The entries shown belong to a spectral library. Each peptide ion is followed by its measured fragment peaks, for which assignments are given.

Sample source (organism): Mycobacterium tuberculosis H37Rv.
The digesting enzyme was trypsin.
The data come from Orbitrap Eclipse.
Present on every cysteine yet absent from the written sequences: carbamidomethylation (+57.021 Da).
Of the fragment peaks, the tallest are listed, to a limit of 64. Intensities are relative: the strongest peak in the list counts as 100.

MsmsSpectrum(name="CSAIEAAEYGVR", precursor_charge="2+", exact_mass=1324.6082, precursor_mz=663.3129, ions=[
    (110.071, 24),
    (114.459, 10),
    (120.081, 51),
    (127.086, 14),
    (129.102, 58),
    (130.087, 16),
    (133.043, 15, "a1"),
    (136.066, 13),
    (136.076, 85, "imm. Y"),
    (138.332, 12),
    (139.547, 13),
    (147.113, 28),
    (157.134, 25),
    (166.087, 27),
    (175.120, 47, "y1"),
    (181.666, 47),
    (182.290, 14),
    (186.087, 28),
    (187.144, 40),
    (201.122, 18),
    (212.103, 14),
    (220.074, 16, "a2"),
    (230.115, 14),
    (235.119, 31),
    (240.135, 15),
    (244.166, 21),
    (247.109, 16),
    (248.070, 24, "b2"),
    (267.547, 16),
    (280.602, 16),
    (301.099, 59, "b3-H2O"),
    (319.109, 74, "b3"),
    (349.152, 27),
    (357.724, 14),
    (395.204, 18),
    (457.260, 19),
    (477.162, 19),
    (509.737, 18),
    (525.651, 17),
    (565.310, 35),
    (571.292, 44),
    (599.357, 47),
    (623.306, 23, "y5"),
    (649.346, 19),
    (654.334, 32),
    (684.411, 31),
    (694.355, 33, "y6"),
    (717.369, 17),
    (746.397, 97),
    (765.388, 64, "y7"),
    (767.418, 27),
    (779.338, 19),
    (865.420, 100),
    (894.430, 100, "y8"),
    (907.452, 31),
    (978.501, 43),
    (991.473, 18),
    (1006.464, 21),
    (1007.509, 62, "y9"),
    (1008.484, 21),
    (1067.478, 20),
    (1078.534, 100, "y10"),
    (1080.491, 23),
    (1141.560, 32)
])
Posterior probability: 99%

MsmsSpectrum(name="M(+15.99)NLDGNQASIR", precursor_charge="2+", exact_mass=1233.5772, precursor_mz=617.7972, ions=[
    (129.102, 13),
    (130.085, 10),
    (136.075, 13),
    (147.224, 8),
    (161.621, 9),
    (175.119, 82, "y1"),
    (181.665, 30),
    (185.164, 23),
    (185.411, 9),
    (202.928, 10),
    (217.064, 22),
    (240.098, 12),
    (245.059, 10, "b2-NH3"),
    (262.086, 44, "b2"),
    (292.125, 10),
    (294.148, 16),
    (299.013, 10),
    (375.171, 15, "b3"),
    (375.235, 18, "y3"),
    (386.214, 12),
    (446.274, 17, "y4"),
    (455.461, 12),
    (465.320, 13),
    (470.766, 11),
    (501.246, 26),
    (508.288, 17),
    (519.599, 13),
    (544.769, 13),
    (553.296, 26),
    (553.777, 14),
    (577.284, 18),
    (589.329, 11),
    (608.805, 45),
    (609.305, 55),
    (633.326, 14),
    (634.337, 19),
    (734.384, 55),
    (745.395, 48, "y7"),
    (785.423, 14),
    (843.404, 13),
    (860.422, 100, "y8"),
    (907.436, 16),
    (958.463, 25),
    (960.477, 14),
    (973.499, 37, "y9"),
    (1022.461, 24),
    (1041.507, 15),
    (1078.527, 14),
    (1098.522, 14)
])
Posterior probability: 99%

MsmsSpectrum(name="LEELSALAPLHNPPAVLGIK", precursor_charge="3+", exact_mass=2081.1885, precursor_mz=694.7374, ions=[
    (120.081, 23),
    (129.102, 13, "y1-H2O"),
    (136.075, 17),
    (147.113, 12, "y1"),
    (171.112, 10),
    (175.119, 18),
    (181.650, 12),
    (181.669, 16),
    (185.128, 9),
    (197.129, 12),
    (199.181, 24),
    (200.103, 10),
    (201.124, 10),
    (215.139, 53, "a2"),
    (227.176, 27),
    (232.141, 9),
    (235.107, 10),
    (243.134, 52, "b2"),
    (261.090, 13),
    (263.104, 10),
    (360.161, 18),
    (372.178, 30, "b3"),
    (374.173, 12),
    (383.194, 13),
    (392.696, 9),
    (393.199, 9),
    (401.207, 17, "internal ELSA"),
    (446.279, 9),
    (473.241, 10),
    (487.259, 18),
    (513.266, 15),
    (548.790, 12),
    (573.785, 13),
    (582.794, 36),
    (586.334, 11),
    (601.832, 9),
    (628.383, 44, "y12++"),
    (632.364, 12),
    (663.900, 18, "y13++"),
    (689.394, 97),
    (720.440, 15, "y14++"),
    (755.955, 11, "y15++"),
    (756.464, 13),
    (794.517, 55, "y8"),
    (799.476, 44, "y16++"),
    (801.407, 100),
    (802.467, 61),
    (856.021, 21, "y17++"),
    (901.546, 35),
    (902.538, 13),
    (908.554, 22, "y9"),
    (912.441, 18),
    (920.539, 27, "y18++"),
    (936.479, 17),
    (943.495, 12),
    (985.544, 17),
    (986.532, 9),
    (1030.587, 30),
    (1046.603, 11),
    (1056.558, 12),
    (1148.588, 11),
    (1161.633, 35),
    (1255.761, 30, "y12"),
    (1339.776, 11)
])
Posterior probability: 99%